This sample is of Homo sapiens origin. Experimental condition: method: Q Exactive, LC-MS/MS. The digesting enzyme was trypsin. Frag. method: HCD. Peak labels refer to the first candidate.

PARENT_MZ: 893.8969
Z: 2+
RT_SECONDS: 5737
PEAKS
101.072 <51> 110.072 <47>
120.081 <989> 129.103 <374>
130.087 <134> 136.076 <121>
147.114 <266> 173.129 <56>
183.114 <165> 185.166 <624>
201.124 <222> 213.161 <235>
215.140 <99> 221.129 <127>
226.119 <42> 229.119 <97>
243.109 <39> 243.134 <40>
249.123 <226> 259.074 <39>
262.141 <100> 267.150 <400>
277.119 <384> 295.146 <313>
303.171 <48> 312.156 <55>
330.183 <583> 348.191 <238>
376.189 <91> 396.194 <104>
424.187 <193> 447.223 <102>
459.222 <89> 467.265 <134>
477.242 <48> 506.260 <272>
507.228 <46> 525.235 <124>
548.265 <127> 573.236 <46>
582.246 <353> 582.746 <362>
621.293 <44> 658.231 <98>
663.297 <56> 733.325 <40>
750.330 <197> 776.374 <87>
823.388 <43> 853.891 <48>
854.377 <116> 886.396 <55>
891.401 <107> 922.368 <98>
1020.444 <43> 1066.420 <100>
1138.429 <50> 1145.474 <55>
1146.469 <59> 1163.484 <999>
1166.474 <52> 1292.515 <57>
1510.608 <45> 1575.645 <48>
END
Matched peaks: 147.114 (y1 +K); 262.141 (y2 +N[+0.9840]); 621.293 (y6); 750.330 (y7 +E); 922.368 (y9 +GD); 1066.420 (y11 +GS); 1163.484 (y12 +P); 582.246 (y12 2+); 1292.515 (y13 +E); 201.124 (b2 +VT); 348.191 (b3 +F); 129.103 (y1-H2O); 130.087 (y1-NH3); 1145.474 (y12-H2O); 1146.469 (y12-NH3); 573.236 (y12-H2O 2+); 183.114 (b2-H2O); 330.183 (b3-H2O); 477.242 (b4-H2O); 173.129 (a2); 221.129 (internal TF-CO); 249.123 (internal TF); 267.150 (internal FF-CO); 277.119 (internal FE); 295.146 (internal FF); 396.194 (internal TFF); 424.187 (internal FFE); 525.235 (internal TFFE); 120.081 (imm. F); 582.746 (y12 2+ iso1)
Proposed sequence: VTFFEPGSGDENGTSN[+0.9840]K (prob. 75%); VTFFEPGSGDEN[+0.9840]GTSNK (prob. 20%)
These differ only in where the modification sits.